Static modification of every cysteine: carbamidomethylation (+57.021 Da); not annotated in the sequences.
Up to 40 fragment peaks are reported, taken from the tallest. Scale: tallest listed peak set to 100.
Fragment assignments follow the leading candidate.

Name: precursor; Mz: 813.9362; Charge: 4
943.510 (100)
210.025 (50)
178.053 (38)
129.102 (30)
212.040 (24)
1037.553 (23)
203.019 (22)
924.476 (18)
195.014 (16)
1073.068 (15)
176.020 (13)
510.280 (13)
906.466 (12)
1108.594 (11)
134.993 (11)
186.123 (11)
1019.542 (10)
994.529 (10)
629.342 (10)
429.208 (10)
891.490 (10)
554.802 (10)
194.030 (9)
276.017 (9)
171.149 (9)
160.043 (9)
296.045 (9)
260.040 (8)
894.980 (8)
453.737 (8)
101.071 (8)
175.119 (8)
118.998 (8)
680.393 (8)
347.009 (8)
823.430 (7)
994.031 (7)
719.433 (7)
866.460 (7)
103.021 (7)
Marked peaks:
y_1 175.119
y_6 719.433
y_16^2+ 866.460
y_17^2+ 894.980
y_18^2+ 943.510
y_18^3+ 629.342
y_19^2+ 994.031
y_21^2+ 1073.068
b_5 429.208
b_9 823.430
b_10 924.476
b_11 1037.553
b_12 1108.594
b_12^2+ 554.802
y_13-NH3^2+ 680.393
b_10-H2O 906.466
b_10-H2O^2+ 453.737
b_11-H2O 1019.542
b_11-H2O^2+ 510.280
a_2 101.071
int(GK) 186.123
y_19^2+ 13C 994.529
Best match: GADGKPPSLTLAASTPGPEETLTAATVPPPPRR [0.90]
Modified residues: none | Precursor mass error: +0.2 ppm | Share of listed intensity explained: 53% | Protein match: Protein PRRC2A (Prrc2a, Q7TSC1) | Protein positions: 1265-1297 | Protein's organism: Mus musculus | Neutral mass: 3251.716 Da

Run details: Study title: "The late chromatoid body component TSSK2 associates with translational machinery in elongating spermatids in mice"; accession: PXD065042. The sample was taken from Mus musculus. Conditions of this sample: strain: C57BL/6; material: testis lysate; treatment: anti-TSSK2 immunoprecipitation; extract: co-immunoprecipitation on Protein G beads. The proteins underwent trypsin digestion. Note that the data were acquired on Q Exactive HF with HCD fragmentation.